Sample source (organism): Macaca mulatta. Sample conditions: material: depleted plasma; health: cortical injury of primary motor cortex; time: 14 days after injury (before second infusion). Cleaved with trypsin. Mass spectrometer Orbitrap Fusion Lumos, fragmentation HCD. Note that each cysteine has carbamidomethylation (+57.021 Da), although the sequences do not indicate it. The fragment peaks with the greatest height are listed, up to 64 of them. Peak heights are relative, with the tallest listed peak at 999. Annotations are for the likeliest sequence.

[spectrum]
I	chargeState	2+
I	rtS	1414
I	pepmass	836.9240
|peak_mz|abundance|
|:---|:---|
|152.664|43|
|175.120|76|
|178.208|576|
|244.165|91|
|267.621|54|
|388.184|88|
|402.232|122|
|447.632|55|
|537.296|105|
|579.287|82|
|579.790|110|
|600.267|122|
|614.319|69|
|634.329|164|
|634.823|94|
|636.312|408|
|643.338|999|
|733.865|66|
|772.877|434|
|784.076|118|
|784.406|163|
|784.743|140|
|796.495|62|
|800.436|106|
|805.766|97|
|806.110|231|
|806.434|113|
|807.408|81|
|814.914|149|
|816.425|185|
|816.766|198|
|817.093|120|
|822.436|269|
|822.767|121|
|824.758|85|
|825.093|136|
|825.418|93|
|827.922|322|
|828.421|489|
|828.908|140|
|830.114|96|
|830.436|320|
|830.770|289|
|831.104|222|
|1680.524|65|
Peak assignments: 244.165: y2 +PK, 402.232: y4 +GT, 614.319: y6 +PD, 537.296: y9 2+ +RFR, 643.338: y11 2+ +PD, 388.184: b4, 600.267: b6 +PD, 636.312: b11 2+, 634.329: y11-H2O 2+, 634.823: y11-NH3 2+, 784.406: y14-H2O 2+, 827.922: precursor-H2O 2+, 828.421: precursor-NH3 2+
Top hit: SGKDPDRFRPDGTPK - 90%
Elemental formula: C71H113N23O24
Precursor mass error: +0.3 ppm
From protein: Serum amyloid A protein (SAA4, F6V9Q5)
Residues: 114-128
Organism: Macaca mulatta
Observed mass: 1671.833 Da